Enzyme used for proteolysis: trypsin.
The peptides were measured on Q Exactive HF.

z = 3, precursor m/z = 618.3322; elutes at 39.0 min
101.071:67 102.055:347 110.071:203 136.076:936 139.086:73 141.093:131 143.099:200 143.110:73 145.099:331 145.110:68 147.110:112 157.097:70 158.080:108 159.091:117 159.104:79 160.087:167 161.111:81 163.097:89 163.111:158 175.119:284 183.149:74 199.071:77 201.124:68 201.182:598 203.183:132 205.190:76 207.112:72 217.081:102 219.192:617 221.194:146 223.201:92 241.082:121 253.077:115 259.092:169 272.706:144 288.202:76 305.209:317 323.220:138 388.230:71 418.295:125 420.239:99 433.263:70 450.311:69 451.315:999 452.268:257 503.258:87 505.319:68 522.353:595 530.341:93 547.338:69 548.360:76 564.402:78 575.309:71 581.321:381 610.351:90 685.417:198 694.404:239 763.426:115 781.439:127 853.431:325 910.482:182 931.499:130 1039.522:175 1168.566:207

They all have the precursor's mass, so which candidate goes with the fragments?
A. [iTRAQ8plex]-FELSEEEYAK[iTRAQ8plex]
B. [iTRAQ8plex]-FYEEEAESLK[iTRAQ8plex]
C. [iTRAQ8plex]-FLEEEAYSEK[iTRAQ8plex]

A
Tally of matched b and y ions: 9 for A, 2 for B and 2 for C.

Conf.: 99%
Peaks accounted for: 451.315 -> y(1)+ | 522.353 -> y(2)+ | 685.417 -> y(3)+ | 581.321 -> b(2)+ | 694.404 -> b(3)+ | 781.439 -> b(4)+ | 910.482 -> b(5)+ | 1039.522 -> b(6)+ | 1168.566 -> b(7)+ | 763.426 -> b(4)-H2O+ | 102.055 -> E immonium | 136.076 -> Y immonium | 305.209 -> cleaved tag